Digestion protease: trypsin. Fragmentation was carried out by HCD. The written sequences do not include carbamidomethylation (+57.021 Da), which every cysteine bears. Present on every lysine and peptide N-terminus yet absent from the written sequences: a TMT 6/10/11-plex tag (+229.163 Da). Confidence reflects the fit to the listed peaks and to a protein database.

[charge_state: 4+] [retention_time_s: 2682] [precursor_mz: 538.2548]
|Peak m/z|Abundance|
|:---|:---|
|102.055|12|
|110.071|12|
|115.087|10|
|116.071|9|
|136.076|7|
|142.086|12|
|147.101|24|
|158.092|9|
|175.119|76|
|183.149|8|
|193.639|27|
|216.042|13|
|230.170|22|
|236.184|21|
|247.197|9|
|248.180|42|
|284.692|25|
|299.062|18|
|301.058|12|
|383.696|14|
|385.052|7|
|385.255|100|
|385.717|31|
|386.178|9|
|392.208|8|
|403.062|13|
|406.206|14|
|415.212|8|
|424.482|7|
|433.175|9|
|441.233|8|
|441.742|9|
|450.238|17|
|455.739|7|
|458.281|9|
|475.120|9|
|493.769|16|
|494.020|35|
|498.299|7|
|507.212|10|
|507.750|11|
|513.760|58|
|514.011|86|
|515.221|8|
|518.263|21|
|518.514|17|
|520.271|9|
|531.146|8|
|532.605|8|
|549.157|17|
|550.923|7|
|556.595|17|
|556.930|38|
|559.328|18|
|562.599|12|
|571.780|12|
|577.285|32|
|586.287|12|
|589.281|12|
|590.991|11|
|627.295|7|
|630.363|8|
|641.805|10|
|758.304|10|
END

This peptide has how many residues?
Number of residues: 14.

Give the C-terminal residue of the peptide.
Arginine [R].

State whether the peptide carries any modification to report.
Yes, the following: phosphorylation on S3 and phosphorylation on Y4.

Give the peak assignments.
| m/z | ion |
|---|---|
| 102.055 | immonium E |
| 136.076 | immonium Y |
| 158.092 | y1-NH3 |
| 175.119 | y1 |
| 193.639 | b1²⁺ |
| 216.042 | immonium Y(ph) |
| 230.170 | whole tag |
| 284.692 | b3-H3PO4²⁺ |
| 385.255 | y3 |
| 385.717 | y6²⁺ |
| 386.178 | int(NRD) |
| 406.206 | b4-H3PO4²⁺ |
| 441.233 | y7-H2O²⁺ |
| 450.238 | y7²⁺ |
| 455.739 | b5-H3PO4²⁺ |
| 507.750 | y8²⁺ |
| 513.760 | precursor-H3PO4⁴⁺ |
| 514.011 | precursor-H3PO4⁴⁺ iso1 |
| 515.221 | int(DENR) |
| 571.780 | y9²⁺ |
| 577.285 | b7-H3PO4²⁺ |
| 641.805 | b8-H3PO4²⁺ |

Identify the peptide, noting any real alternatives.
1) RIS(+79.97)Y(+79.97)VQDENRDPIR | very high

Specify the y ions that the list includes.
y1, y3, y6, y7, y8 and y9.